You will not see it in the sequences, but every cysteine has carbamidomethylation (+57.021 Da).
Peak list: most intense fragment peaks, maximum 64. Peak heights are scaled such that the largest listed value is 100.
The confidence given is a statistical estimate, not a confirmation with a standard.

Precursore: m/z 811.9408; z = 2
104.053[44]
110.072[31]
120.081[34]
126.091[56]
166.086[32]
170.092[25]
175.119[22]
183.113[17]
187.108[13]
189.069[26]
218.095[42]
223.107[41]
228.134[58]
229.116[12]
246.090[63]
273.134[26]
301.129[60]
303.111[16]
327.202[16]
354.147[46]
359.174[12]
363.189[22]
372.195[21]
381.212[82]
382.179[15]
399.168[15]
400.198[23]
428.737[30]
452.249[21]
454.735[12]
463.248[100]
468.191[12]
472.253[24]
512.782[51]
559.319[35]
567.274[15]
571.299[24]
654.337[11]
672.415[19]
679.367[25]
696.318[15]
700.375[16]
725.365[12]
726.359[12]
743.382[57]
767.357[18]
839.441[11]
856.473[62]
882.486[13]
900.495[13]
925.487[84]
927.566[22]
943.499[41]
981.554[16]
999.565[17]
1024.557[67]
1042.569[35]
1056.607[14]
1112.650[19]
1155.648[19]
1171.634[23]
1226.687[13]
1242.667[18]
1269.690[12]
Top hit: (pyro)-QVK(ac)ADEALALGLVDR 99%
PTMs: cyclisation to pyroglutamate on the N-terminus and acetylation on K3; Molecular formula: C71H119N19O24; Mass error: -0.3 ppm; Share of listed intensity explained: 19%; Bond coverage: 7 of 14; From protein: enoyl-CoA hydratase (SCO5459, Q9L1E6); Residues whose order the peaks leave open: Q1-K3, L8-L10, G11-D14
Assigned peaks:
175.119	y1
559.319	y5
927.566	y9
1056.607	y10
1171.634	y11
1242.667	y12
381.212	b3
452.249	b4
567.274	b5
696.318	b6
767.357	b7
183.113	a2
126.091	Imm-K(ac)-NH3

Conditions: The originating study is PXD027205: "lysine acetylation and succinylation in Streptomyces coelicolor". Derived from Streptomyces coelicolor. The sample: strain: M145; material: mycelium cells; medium: TSB with 50 mM glucose; time: log phase, 2 days. Digestion: trypsin. For these measurements the instrument was Q Exactive HF-X and fragmentation was done by HCD.